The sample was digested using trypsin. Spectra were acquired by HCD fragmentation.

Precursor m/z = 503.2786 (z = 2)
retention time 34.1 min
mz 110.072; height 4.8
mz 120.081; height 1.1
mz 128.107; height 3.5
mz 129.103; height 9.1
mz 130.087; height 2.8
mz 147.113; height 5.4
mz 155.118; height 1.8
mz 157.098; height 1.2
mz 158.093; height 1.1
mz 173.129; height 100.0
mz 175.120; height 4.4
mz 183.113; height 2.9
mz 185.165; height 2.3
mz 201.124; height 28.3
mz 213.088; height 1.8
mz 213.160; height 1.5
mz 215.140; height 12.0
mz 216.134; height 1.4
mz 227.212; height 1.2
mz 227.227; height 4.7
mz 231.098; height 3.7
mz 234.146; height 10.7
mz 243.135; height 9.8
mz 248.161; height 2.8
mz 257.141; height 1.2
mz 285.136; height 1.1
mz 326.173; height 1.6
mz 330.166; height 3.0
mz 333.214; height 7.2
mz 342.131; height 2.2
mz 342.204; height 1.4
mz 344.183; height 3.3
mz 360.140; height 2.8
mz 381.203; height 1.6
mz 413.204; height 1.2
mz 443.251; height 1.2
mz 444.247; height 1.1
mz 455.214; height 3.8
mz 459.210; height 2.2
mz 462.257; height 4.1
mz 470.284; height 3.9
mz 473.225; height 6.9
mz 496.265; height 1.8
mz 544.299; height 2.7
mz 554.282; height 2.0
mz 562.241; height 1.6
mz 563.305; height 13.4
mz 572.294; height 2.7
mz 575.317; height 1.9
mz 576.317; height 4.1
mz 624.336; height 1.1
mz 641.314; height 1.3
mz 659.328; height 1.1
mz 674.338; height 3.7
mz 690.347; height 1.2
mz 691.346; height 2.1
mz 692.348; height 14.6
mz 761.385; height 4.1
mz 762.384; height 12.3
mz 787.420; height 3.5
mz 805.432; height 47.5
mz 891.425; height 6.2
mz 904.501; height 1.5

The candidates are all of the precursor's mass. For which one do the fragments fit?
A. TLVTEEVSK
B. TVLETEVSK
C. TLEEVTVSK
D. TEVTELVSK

B, sequence TVLETEVSK. How many b and y ions match? 8 for A, 11 for B, 8 for C and 6 for D.

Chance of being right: 0.99
What each peak is: 129.103 = y1-H2O; 130.087 = y1-NH3; 147.113 = y1; 173.129 = a2; 183.113 = b2-H2O; 185.165 = int. VL-CO; 201.124 = b2; 213.088 = int. ET-H2O; 213.160 = int. VL; 215.140 = int. LE-CO; 216.134 = y2-H2O; 231.098 = int. ET; 234.146 = y2; 243.135 = int. LE; 326.173 = int. LET-H2O; 330.166 = int. TEV; 333.214 = y3; 342.131 = int. ETE-H2O; 342.204 = int. VLE; 344.183 = int. LET; 360.140 = int. ETE; 443.251 = b4; 444.247 = y4-H2O; 459.210 = int. ETEV; 462.257 = y4; 473.225 = int. LETE; 544.299 = b5; 563.305 = y5; 674.338 = y6-H2O; 692.348 = y6; 787.420 = y7-H2O; 805.432 = y7; 904.501 = y8